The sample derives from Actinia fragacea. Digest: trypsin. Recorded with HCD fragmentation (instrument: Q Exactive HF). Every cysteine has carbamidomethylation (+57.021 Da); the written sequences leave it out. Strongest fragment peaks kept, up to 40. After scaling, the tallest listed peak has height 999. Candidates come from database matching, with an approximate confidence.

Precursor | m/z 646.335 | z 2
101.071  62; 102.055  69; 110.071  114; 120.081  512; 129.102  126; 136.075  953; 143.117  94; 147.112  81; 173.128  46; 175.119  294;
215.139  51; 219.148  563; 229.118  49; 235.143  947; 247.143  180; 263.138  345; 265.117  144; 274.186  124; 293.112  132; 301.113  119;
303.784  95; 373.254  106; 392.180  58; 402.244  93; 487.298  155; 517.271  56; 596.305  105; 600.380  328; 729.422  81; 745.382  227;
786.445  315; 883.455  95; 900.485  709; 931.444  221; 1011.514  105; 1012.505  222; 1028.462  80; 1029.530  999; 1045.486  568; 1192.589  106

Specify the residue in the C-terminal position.
Residue: arginine (R).

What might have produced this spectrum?
- VYENGELNVVR (very strong)

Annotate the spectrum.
[(175.119, "y1"), (274.186, "y2"), (373.254, "y3"), (487.298, "y4"), (600.380, "y5"), (729.422, "y6"), (786.445, "y7"), (900.485, "y8"), (1029.530, "y9"), (1192.589, "y10"), (263.138, "b2"), (392.180, "b3"), (883.455, "y8-NH3"), (1011.514, "y9-H2O"), (1012.505, "y9-NH3"), (235.143, "a2"), (265.117, "internal YE-CO"), (293.112, "internal YE"), (301.113, "internal ENG"), (102.055, "imm(E)"), (136.075, "imm(Y)")]

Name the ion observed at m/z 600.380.
At m/z 600.380 the ion is y5, which denotes the last 5 residues (LNVVR), charge 1+.

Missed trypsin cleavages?
Zero.